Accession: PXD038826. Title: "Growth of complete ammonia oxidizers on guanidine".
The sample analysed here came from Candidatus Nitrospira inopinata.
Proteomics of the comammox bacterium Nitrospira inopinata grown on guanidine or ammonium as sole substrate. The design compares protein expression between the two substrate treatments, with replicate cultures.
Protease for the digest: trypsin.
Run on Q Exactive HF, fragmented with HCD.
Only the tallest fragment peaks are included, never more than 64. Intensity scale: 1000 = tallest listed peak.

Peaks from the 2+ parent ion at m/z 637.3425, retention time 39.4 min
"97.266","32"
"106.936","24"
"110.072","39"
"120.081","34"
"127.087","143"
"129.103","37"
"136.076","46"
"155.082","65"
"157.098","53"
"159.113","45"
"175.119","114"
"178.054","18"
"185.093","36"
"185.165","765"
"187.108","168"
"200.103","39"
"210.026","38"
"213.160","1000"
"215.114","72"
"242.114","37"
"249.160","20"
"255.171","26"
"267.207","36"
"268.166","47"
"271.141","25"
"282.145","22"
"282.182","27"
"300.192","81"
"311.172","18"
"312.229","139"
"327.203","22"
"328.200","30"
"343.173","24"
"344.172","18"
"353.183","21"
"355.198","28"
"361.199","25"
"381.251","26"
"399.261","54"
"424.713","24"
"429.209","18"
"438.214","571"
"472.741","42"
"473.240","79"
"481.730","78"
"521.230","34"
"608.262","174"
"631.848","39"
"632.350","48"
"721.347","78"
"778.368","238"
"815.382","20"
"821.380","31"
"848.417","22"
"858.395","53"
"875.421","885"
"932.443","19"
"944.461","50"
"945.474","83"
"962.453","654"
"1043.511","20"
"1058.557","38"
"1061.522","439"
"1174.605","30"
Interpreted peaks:
| m/z | ion |
|---|---|
| 175.119 | y1 |
| 361.199 | y2 |
| 521.230 | y3 |
| 608.262 | y4 |
| 721.347 | y5 |
| 778.368 | y6 |
| 875.421 | y7 |
| 438.214 | y7^2 |
| 962.453 | y8 |
| 481.730 | y8^2 |
| 1061.522 | y9 |
| 1174.605 | y10 |
| 213.160 | b2 |
| 312.229 | b3 |
| 399.261 | b4 |
| 344.172 | y2-NH3 |
| 858.395 | y7-NH3 |
| 429.209 | y7-H2O^2 |
| 1043.511 | y9-H2O |
| 381.251 | b4-H2O |
| 185.165 | a2 |
| 127.087 | PG-CO internal |
| 155.082 | PG internal |
| 157.098 | SP-CO internal |
| 159.113 | VS-CO internal |
| 185.093 | SP internal |
| 187.108 | VS internal |
| 242.114 | SPG internal |
| 268.166 | PGL internal |
| 282.182 | LVS-H2O internal |
| 300.192 | LVS internal |
| 355.198 | SPGL internal |
Sequence: VLVSPGLSC[Carbamidomethyl]WR
Confidence: 99%
PTMs: carbamidomethylation on C9 | Chemical formula: C57H92N16O15S | Error: +4.4 ppm | Bonds covered: 10 of 10 | Observed mass: 1272.670 Da | Order taken from the database: none